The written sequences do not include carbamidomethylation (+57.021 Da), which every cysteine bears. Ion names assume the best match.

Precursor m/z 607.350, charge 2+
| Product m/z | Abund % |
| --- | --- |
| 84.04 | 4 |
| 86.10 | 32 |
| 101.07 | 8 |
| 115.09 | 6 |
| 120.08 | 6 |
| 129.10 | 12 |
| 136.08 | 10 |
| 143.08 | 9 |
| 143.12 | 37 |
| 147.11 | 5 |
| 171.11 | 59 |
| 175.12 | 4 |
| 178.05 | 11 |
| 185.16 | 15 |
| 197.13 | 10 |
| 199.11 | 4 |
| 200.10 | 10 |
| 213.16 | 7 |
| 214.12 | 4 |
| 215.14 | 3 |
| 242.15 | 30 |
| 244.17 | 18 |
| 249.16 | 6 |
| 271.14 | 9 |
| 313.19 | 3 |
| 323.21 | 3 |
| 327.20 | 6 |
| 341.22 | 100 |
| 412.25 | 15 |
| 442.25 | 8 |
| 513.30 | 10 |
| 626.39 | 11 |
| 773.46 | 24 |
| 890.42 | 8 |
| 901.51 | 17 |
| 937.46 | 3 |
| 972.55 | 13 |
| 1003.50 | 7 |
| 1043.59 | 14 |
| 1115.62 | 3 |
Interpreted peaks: {"y1 +K": 147.11, "y2 +P": 244.17, "y3 +P": 341.22, "y4 +A": 412.25, "y5 +T": 513.30, "y6 +L": 626.39, "y7 +F": 773.46, "y8 +Q": 901.51, "y9 +A": 972.55, "y10 +A": 1043.59, "b2 +VA": 171.11, "b3 +A": 242.15, "b4 +A": 313.19, "y1-H2O": 129.10, "y3-H2O": 323.21, "y8-H2O 2+": 442.25, "a2": 143.12, "int AA-CO": 115.09, "int AA": 143.08, "int LT-H2O": 197.13, "int AQ": 200.10, "int AAA": 214.12, "int LT": 215.14, "int AAQ": 271.14, "imm. Q-NH3": 84.04, "imm. L/I": 86.10, "imm. Q": 101.07, "imm. F": 120.08}
Shortlist:
- VAAAQFLTAPPK [99%]
Modified residues: none | Chemical formula: C57H92N14O15 | Calculated mass: 1212.6867 Da | Intensity explained: 85% | Protein: histidine kinase (RAM_26850, A0A9R0P062) | Organism: Amycolatopsis mediterranei | Observed mass: 1212.685 Da

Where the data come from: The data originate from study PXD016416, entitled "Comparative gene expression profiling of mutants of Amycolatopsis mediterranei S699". Sample source (organism): Amycolatopsis mediterranei S699. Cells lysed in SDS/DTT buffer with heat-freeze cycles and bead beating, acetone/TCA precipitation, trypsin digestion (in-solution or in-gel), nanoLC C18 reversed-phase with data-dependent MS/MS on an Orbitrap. Sample conditions: material: cells. Protease for the digest: trypsin. Instrument for these spectra: Q Exactive.